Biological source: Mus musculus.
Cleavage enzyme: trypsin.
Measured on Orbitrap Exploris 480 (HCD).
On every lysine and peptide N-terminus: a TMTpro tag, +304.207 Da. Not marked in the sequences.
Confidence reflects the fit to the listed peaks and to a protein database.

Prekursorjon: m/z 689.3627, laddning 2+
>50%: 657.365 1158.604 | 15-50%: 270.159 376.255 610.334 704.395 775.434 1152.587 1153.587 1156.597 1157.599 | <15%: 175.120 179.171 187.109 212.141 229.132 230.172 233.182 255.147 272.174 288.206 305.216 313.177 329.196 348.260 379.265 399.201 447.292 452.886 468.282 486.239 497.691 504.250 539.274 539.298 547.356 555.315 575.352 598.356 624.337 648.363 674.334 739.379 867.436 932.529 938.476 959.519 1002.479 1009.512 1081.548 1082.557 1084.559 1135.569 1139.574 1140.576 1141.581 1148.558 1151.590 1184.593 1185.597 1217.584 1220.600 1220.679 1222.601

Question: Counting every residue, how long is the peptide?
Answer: Number of residues: 10.

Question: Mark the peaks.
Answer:
- y1+, 175.12
- y2+, 272.17
- y6+, 674.33
- y9+, 1002.48
- b1+, 376.26
- b2+, 447.29
- b3+, 575.35
- b4+, 704.40
- b5+, 775.43
- b7+, 959.52
- y2-NH3+, 255.15
- y5-CH4SO+, 539.30
- y6-CH4SO+, 610.33
- y7-CH4SO+, 739.38
- y8-CH4SO+, 867.44
- y9-CH4SO+, 938.48
- b9-H2O+, 1185.60
- a1+, 348.26
- a3+, 547.36
- precursor-CH4SO++, 657.37
- intact tag, 305.22

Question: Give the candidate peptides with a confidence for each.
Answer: AAQEAPSM[Oxidation]PR (prob. 0.99)

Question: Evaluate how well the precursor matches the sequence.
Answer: Since the calculated m/z is 689.3594, the error works out to +4.8 ppm.